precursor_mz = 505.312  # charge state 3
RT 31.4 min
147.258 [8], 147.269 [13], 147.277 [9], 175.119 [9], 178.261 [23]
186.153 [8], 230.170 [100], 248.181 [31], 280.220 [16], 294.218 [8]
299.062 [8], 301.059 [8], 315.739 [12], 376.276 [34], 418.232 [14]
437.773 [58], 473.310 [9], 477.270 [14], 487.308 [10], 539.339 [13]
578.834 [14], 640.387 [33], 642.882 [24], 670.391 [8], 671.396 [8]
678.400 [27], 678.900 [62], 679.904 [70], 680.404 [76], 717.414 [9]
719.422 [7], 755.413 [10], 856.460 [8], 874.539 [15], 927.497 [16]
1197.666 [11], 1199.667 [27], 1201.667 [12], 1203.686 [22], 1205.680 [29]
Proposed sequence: [TMT6plex]-K[TMT6plex]ATDTYK[TMT6plex], 99%
Modifications: a TMT 6/10/11-plex tag on the N-terminus, a TMT 6/10/11-plex tag on K1 and a TMT 6/10/11-plex tag on K7 | Chemical formula: C60[13C]12H119N12[15N]3O19 | Calculated monoisotopic mass: 1512.9120 Da | Bond coverage: 6 of 6 | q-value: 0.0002 | Precursor neutral mass: 1512.914 Da
Peak annotations: 230.17: tag ion; 294.22: b1++; 376.28: y1; 437.77: b4++; 539.34: y2; 640.39: y3; 755.41: y4; 856.46: y5; 874.54: b4; 927.50: y6

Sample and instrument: Organism: Cricetulus griseus. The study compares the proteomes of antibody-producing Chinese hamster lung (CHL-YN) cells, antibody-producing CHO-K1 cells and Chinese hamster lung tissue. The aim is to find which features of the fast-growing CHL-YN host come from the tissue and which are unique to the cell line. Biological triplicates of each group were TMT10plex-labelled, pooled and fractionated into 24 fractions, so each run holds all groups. Recorded for this sample: tmt channels: CHO-K1-IgG cells, CHL-YN-IgG cells, lung tissue (triplicates); fraction: 12. For digestion, trypsin was used. Setup: Orbitrap Fusion Lumos, HCD.